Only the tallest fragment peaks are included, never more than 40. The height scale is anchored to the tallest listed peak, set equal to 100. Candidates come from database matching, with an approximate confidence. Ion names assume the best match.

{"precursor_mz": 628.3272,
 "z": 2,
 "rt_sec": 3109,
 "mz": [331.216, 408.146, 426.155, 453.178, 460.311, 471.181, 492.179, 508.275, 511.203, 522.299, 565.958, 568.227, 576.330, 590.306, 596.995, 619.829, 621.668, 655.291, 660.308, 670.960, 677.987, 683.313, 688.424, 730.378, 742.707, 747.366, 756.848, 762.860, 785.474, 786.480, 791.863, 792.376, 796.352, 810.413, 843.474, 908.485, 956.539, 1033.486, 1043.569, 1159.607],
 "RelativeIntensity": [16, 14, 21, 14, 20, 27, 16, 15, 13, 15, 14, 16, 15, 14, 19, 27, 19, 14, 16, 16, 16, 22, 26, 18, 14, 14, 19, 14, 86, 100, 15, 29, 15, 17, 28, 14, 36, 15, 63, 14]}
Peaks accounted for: 460.311 [y4] | 688.424 [y6] | 785.474 [y7] | 956.539 [y9] | 1043.569 [y10] | 522.299 [y10 2+] | 471.181 [b5] | 568.227 [b6] | 796.352 [b8] | 453.178 [b5-H2O]
Potential peptides: {"PDSGNPLDTVLK": 0.75}
Precursor neutral mass: 1254.640 Da

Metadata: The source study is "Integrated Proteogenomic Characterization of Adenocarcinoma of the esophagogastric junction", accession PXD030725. The sample material stems from Homo sapiens. Digestion was done with trypsin. Data acquired on autoflex.